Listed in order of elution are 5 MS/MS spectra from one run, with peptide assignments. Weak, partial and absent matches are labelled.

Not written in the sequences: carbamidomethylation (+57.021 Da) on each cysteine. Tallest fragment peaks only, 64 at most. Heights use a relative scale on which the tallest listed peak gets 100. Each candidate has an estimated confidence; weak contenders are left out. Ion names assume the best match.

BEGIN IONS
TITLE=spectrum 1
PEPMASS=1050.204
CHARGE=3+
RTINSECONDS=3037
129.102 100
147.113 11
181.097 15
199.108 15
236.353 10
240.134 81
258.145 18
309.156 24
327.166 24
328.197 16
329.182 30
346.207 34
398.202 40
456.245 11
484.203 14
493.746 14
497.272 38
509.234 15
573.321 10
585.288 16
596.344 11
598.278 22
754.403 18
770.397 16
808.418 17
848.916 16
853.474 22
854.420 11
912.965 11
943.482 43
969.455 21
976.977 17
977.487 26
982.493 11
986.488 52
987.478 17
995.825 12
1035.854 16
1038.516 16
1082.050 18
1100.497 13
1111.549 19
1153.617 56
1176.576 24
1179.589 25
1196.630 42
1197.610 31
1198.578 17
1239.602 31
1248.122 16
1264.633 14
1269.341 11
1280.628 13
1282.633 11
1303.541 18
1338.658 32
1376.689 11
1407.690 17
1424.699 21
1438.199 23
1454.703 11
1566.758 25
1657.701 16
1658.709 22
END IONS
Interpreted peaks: y1-H2O at 129.102; y1 at 147.113; b2-H2O at 240.134; b2 at 258.145; internal PTQ-H2O at 309.156; internal PTQ at 327.166; y3-H2O at 328.197; y3-NH3 at 329.182; y3 at 346.207; internal PTQA at 398.202; b4 at 456.245; y8²⁺ at 493.746; internal PTQAV at 497.272; b7 at 754.403; b8 at 853.474; y8-NH3 at 969.455; b17²⁺ at 976.977; b17²⁺+i at 977.487; y8 at 986.488; b19²⁺ at 1082.050; b10 at 1111.549; y10-NH3 at 1179.589; y10 at 1196.630; b11 at 1239.602; y23-NH3²⁺ at 1338.658; y12 at 1454.703
Suggested sequence: KEPTQAVVEEQVLDKEEPLPEEQ[+0.9840]RQAK
Probability: 0.65
Alternative assignments: KEPTQAVVEEQVLDKEEPLPEEQRQ[+0.9840]AK 0.25
Too few site-determining ions to place the modification firmly.
Protein's organism: Homo sapiens

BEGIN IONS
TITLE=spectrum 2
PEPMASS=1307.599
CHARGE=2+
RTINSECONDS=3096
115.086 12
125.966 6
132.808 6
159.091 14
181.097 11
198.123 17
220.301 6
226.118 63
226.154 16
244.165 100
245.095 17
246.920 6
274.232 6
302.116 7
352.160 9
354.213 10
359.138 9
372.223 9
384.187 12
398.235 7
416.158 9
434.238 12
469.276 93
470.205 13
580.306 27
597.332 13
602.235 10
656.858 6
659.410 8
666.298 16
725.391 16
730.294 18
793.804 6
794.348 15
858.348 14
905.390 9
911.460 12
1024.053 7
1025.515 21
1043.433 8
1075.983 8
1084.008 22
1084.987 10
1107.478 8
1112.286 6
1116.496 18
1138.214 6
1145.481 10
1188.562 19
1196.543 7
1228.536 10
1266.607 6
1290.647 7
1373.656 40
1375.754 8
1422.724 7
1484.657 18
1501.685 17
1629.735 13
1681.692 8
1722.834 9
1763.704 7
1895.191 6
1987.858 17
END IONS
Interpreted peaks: W immonium at 159.091; y2-H2O at 226.154; y2 at 244.165; internal PM[+15.9949]G at 302.116; y3-H2O at 354.213; internal PM[+15.9949]GG at 359.138; y3 at 372.223; b4 at 384.187; internal PM[+15.9949]GGG at 416.158; y4 at 469.276; internal PQPM[+15.9949] at 470.205; y5-NH3 at 580.306; y5 at 597.332; internal PM[+15.9949]GGGW at 602.235; y6 at 725.391; y8 at 1025.515; y12 at 1373.656
Suggested sequence: ASPQPM[+15.9949]GGGWQQGGAYNWQQPQPK
Probability: 0.90
Alternative assignments: -
PTMs: oxidation on M6
Molecular formula: C115H164N34O35S
Monoisotopic mass: 2613.1819 Da
Protein's organism: Homo sapiens

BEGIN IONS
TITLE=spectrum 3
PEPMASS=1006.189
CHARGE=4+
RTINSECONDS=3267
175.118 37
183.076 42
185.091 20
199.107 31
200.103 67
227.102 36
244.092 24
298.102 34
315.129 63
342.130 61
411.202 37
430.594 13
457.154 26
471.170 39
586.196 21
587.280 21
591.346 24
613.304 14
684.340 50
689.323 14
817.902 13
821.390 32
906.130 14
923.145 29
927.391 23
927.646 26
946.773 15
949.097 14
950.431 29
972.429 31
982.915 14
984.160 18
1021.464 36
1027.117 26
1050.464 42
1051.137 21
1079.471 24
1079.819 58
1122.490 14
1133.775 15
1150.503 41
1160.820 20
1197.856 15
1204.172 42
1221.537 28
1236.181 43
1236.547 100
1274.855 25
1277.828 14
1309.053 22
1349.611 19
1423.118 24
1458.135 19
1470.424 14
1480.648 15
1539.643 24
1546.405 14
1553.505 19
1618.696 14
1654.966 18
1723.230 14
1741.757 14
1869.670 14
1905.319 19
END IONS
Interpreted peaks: y1 at 175.118; b2-NH3 at 183.076; b2 at 200.103; b3-NH3 at 298.102; b3 at 315.129; y7²⁺ at 411.202; y5 at 613.304; y6 at 684.340; y7 at 821.390; y16-H2O²⁺ at 927.391; y8 at 950.431; y25³⁺ at 972.429; y9 at 1021.464; y27³⁺ at 1050.464; y28³⁺ at 1079.471; y29³⁺ at 1122.490; y10 at 1150.503; y30³⁺ at 1160.820; y11 at 1221.537; y32³⁺ at 1236.181; y22²⁺ at 1309.053; y12 at 1349.611; y25²⁺ at 1458.135; y28²⁺ at 1618.696
Suggested sequence: AQDPEDESAYAVQYRPEAEEYTEQAEAEHAEATHR picked at isotope +1
Probability: 0.85
Alternative assignments: anything else 0.15
PTMs: none
Molecular formula: C169H246N48O67
Monoisotopic mass: 4019.7318 Da
Protein's organism: Homo sapiens

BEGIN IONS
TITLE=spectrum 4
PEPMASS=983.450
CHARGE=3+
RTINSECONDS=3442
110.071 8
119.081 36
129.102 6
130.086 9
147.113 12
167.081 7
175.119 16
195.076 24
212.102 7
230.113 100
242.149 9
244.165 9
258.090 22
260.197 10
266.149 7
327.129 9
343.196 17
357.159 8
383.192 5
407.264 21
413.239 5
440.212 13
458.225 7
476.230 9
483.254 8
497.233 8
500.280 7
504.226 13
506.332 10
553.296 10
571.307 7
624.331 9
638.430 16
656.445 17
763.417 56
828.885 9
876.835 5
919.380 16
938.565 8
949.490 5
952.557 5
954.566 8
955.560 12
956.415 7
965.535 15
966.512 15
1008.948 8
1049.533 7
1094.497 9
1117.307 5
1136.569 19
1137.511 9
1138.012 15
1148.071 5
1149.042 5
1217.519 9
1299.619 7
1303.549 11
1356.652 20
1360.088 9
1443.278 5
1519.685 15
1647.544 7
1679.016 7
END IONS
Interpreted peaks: H immonium at 110.071; y1-H2O at 129.102; y1-NH3 at 130.086; y1 at 147.113; b2-H2O at 212.102; b2 at 230.113; internal QL at 242.149; internal PC at 258.090; y2 at 260.197; b3 at 343.196; internal PCV at 357.159; b4-NH3 at 383.192; y3 at 407.264; b5-NH3 at 497.233; internal PCVF at 504.226; y4 at 506.332; y6 at 763.417; y14²⁺ at 828.885; y18²⁺ at 1008.948; y9 at 1049.533; y10 at 1136.569; y21²⁺ at 1137.511; y21²⁺+i at 1138.012; y22²⁺ at 1217.519; y11 at 1299.619; y12 at 1356.652
Suggested sequence: TQLGNCSGIGDSTHYGYSTGQPCVFIK picked at isotope +1
Probability: 0.90
Alternative assignments: -
PTMs: only the fixed ones
Molecular formula: C126H191N35O43S2
Monoisotopic mass: 2946.3276 Da
Protein's organism: Homo sapiens

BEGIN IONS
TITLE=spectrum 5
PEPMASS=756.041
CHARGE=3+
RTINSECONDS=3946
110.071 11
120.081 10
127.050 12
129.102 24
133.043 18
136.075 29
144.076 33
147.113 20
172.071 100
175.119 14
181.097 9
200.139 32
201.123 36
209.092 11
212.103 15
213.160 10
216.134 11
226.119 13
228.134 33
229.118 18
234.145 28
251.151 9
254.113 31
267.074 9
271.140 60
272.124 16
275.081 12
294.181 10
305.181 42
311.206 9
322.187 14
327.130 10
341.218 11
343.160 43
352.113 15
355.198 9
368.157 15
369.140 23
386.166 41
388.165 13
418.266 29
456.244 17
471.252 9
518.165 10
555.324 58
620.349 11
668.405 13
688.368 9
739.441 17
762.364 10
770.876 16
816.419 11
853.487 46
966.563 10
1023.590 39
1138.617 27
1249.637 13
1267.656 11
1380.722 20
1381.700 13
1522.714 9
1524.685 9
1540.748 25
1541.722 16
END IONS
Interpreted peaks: H immonium at 110.071; y1-H2O at 129.102; C(cam) immonium at 133.043; a2 at 144.076; y1 at 147.113; b2 at 172.071; internal IN-CO at 200.139; y4-NH3²⁺ at 201.123; y2-H2O at 216.134; internal IN at 228.134; internal DI at 229.118; y2 at 234.145; internal LH at 251.151; b3-NH3 at 254.113; b3 at 271.140; internal GVD at 272.124; internal CN at 275.081; y3 at 305.181; internal ALH at 322.187; internal INI at 341.218; internal DIN at 343.160; b4-H2O at 368.157; b4-NH3 at 369.140; b4 at 386.166; internal NIC at 388.165; y4 at 418.266; internal DINI at 456.244; internal CNQN[+0.9840] at 518.165; y5 at 555.324; y6 at 668.405; y7 at 739.441; y14-NH3²⁺ at 762.364; y14²⁺ at 770.876; y8 at 853.487; y9 at 966.563; y10 at 1023.590; y11 at 1138.617; y13 at 1380.722; y14 at 1540.748
Suggested sequence: NGVDINICNQN[+0.9840]GLNALHLASK
Probability: 0.90
Alternative assignments: -
PTMs: deamidation on N11
Molecular formula: C94H156N30O33S
Monoisotopic mass: 2265.1172 Da
Protein's organism: Homo sapiens

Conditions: Sample from Homo sapiens. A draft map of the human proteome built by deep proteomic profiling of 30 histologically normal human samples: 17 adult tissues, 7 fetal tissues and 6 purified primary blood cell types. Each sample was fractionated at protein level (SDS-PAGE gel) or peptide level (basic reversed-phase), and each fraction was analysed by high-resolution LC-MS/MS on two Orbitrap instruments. Sample conditions: clinical group: histologically normal; time: adult; material: retina; extract: basic reversed-phase peptide fractionation; method: basic reversed-phase fractionation, LTQ Orbitrap Elite; fraction: 14. Protein cleavage by trypsin. Which fragmentation method? HCD.